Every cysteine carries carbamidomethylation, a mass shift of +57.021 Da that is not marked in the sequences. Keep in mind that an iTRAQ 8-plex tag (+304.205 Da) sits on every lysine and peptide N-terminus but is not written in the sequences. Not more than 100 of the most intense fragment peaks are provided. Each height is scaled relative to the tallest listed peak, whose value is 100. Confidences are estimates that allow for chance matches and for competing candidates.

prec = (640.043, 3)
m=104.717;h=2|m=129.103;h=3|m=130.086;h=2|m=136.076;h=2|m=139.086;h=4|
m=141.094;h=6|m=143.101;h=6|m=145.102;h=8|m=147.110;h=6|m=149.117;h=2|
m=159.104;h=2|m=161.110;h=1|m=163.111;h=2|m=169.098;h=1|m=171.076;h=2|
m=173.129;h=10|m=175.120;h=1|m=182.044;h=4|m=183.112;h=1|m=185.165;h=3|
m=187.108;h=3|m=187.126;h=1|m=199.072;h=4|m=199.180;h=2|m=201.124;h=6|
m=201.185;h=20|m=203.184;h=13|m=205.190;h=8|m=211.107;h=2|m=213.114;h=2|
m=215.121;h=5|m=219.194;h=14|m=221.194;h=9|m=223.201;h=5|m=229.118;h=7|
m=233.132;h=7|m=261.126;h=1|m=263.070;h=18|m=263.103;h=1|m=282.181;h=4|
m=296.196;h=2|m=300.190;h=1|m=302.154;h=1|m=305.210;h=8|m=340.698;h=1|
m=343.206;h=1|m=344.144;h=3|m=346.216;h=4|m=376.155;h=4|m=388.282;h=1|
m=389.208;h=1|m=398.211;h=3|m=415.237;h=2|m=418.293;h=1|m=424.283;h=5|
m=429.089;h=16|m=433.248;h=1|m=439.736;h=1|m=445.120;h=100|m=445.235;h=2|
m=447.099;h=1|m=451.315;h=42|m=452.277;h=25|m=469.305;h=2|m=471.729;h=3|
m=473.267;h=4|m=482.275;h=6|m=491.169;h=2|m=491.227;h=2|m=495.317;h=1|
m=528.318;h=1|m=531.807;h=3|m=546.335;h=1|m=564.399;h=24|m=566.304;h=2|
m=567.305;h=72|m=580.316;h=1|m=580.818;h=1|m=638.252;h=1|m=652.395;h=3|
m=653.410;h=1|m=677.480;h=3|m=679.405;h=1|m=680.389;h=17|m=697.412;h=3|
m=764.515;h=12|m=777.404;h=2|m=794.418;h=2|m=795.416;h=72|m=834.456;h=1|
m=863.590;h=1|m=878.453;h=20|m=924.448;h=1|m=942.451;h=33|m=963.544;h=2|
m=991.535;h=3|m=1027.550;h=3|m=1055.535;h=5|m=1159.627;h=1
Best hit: FDIDM[Oxidation]LVSLLK
Match confidence: 99%
PTMs: oxidation on M5; Molecular formula: C74[13C]14H148N18[15N]2O24S; Monoisotopic mass: 1917.1106 Da; Explained intensity: 56%; Precursor neutral mass: 1917.107 Da; Order not shown by the fragments: none
Marked peaks: {"y1": 451.315, "y2": 564.399, "y3": 677.480, "y4": 764.515, "y5": 863.590, "b1": 452.277, "b2": 567.305, "b3": 680.389, "b4": 795.416, "b5": 942.451, "b6": 1055.535, "b4-H2O": 777.404, "b5-CH4SO": 878.453, "b6-CH4SO": 991.535, "a1": 424.283, "a3": 652.395, "a6": 1027.550, "VS-H2O internal": 169.098, "SL-CO internal": 173.129, "SL-H2O internal": 183.112, "VS internal": 187.108, "SL internal": 201.124, "DI internal": 229.118, "M[Oxidation]L-CO internal": 233.132, "M[Oxidation]L internal": 261.126, "DM[Oxidation] internal": 263.070, "LVS-H2O internal": 282.181, "LVS internal": 300.190, "DID internal": 344.144, "IDM[Oxidation] internal": 376.155, "tag ion": 305.210}

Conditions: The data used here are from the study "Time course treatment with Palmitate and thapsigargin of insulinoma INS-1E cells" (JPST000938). Origin (species): Rattus rattus. Experimental condition: material: INS-1E insulinoma cells; strain: INS-1E. enzyme=trypsin. The spectra come from LTQ Orbitrap Velos, and fragmentation was by HCD.